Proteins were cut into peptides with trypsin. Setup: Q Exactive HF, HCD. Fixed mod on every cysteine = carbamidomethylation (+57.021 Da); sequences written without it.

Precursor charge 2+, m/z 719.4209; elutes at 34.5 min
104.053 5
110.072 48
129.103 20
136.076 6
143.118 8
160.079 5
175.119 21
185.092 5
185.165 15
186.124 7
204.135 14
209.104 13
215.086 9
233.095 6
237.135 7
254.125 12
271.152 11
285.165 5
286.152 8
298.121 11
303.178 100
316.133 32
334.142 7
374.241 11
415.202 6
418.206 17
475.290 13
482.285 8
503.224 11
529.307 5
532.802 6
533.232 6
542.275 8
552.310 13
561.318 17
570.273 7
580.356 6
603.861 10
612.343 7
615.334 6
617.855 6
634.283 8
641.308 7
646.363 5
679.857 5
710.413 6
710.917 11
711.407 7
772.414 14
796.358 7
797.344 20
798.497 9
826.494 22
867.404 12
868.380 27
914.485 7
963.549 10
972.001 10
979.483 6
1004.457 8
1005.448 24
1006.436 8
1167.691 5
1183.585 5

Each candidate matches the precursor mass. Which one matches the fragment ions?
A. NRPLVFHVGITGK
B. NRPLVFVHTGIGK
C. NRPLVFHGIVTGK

B. In terms of matched b and y ions, the counts are 10 for A, 15 for B and 7 for C.

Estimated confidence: confident
Peak assignments:
ion	m/z
y2	204.135
y4	374.241
y5	475.290
y6	612.343
y7	711.407
y11	1167.691
b2	271.152
b5	580.356
b7	826.494
b8	963.549
b8^2	482.285
b9^2	532.802
b10^2	561.318
b11^2	617.855
b12^2	646.363
y1-18	129.103
y2-18	186.124
b2-17	254.125
b10-18^2	552.310
a7	798.497
parent-18^2	710.413
parent-17^2	710.917
H immonium	110.072